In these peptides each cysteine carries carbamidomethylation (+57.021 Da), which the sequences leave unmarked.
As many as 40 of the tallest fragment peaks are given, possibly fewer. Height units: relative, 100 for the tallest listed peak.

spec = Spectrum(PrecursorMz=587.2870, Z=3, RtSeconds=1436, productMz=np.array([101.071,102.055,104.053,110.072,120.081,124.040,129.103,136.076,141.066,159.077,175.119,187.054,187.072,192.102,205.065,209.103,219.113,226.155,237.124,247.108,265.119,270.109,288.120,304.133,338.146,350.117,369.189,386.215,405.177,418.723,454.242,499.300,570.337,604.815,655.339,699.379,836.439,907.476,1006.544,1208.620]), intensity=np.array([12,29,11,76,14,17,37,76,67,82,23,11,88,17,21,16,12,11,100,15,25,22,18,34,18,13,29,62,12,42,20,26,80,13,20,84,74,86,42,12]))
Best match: ETYTCVVAHEALPNR, probability 0.99
Modifications: only the fixed ones
Molecular formula: C75H118N22O25S
Calculated mass: 1758.8359 Da
Error: +1.8 ppm
Intensity explained: 63%
Bonds covered: 8 of 14
Taxon: Homo sapiens
Neutral mass: 1758.839 Da
Residues the ladder does not order: E1-V6, P13-N14
Peak labels:
102.055 → a1
110.072 → H immonium
136.076 → Y immonium
175.119 → y1
209.103 → internal AH
237.124 → internal TY-CO
247.108 → internal TY-H2O
265.119 → internal TY
338.146 → internal AHE
369.189 → y3-NH3
386.215 → y3
418.723 → y7 2+
454.242 → y8 2+
499.300 → y4
570.337 → y5
699.379 → y6
836.439 → y7
907.476 → y8
1006.544 → y9

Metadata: Sample from Homo sapiens. The study asks why the celiac disease associated HLA-DQ variants DQ2.5, DQ2.2 and DQ7.5 carry different disease risks by comparing the self-peptides they present. HLA-DQ molecules were affinity purified from nine EBV-transformed B-lymphoblastoid cell lines, three per DQ type, and the bound peptides were eluted. Each cell line had two biological experiments, each run in triplicate by LC-MS/MS, for label-free relative quantification and binding motif analysis. Conditions of this sample: strain: EBV-transformed B-lymphoblastoid cell line; material: cells; medium: RPMI with 10% fetal calf serum; extract: HLA-DQ bound peptides, anti-DQ affinity purification and acid elution; method: nano-LC C18, Q Exactive data-dependent acquisition, positive mode. Note that fragmentation was by HCD.